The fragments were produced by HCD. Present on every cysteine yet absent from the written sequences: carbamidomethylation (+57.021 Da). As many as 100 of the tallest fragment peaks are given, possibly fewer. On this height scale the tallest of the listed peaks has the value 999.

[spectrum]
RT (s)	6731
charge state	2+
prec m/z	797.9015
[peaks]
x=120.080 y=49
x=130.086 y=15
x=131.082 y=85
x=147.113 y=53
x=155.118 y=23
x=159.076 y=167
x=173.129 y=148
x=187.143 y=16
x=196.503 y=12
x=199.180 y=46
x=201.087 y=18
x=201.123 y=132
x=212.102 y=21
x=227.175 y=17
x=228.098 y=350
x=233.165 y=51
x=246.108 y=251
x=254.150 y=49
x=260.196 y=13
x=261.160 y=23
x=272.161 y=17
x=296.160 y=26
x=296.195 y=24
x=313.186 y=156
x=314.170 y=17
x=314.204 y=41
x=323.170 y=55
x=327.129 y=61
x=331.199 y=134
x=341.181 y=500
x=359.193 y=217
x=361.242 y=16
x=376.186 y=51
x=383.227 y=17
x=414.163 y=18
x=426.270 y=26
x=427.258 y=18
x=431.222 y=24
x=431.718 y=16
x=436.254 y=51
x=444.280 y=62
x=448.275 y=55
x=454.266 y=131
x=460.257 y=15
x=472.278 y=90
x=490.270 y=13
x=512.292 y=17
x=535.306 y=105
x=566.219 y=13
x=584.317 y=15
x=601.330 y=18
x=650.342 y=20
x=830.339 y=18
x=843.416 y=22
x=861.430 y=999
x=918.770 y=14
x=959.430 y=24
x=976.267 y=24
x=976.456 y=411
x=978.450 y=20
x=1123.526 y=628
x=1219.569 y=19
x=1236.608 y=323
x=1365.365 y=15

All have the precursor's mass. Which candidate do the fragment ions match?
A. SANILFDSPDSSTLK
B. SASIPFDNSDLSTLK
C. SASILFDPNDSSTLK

C
Match counts for b and y ions: 7 for A, 8 for B and 15 for C.

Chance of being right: 99%
Fragment assignments: 120.080 is imm F; 130.086 is y1-NH3; 131.082 is a2; 147.113 is y1; 159.076 is b2; 173.129 is int SI-CO; 199.180 is int IL-CO; 201.123 is int SI; 212.102 is int PN; 227.175 is int IL; 228.098 is b3-H2O; 233.165 is int LF-CO; 246.108 is b3; 254.150 is int ASI-H2O; 260.196 is y2; 261.160 is int LF; 272.161 is int ASI; 296.195 is int SIL-H2O; 314.204 is int SIL; 327.129 is int DPN; 331.199 is a4; 341.181 is b4-H2O; 359.193 is b4; 361.242 is y3; 376.186 is int LFD; 414.163 is int PNDS; 431.222 is y8(2+); 444.280 is a5; 448.275 is y4; 454.266 is b5-H2O; 472.278 is b5; 535.306 is y5; 601.330 is b6-H2O; 650.342 is y6; 843.416 is y8-H2O; 861.430 is y8; 959.430 is y9-NH3; 976.456 is y9; 1123.526 is y10; 1219.569 is y11-NH3; 1236.608 is y11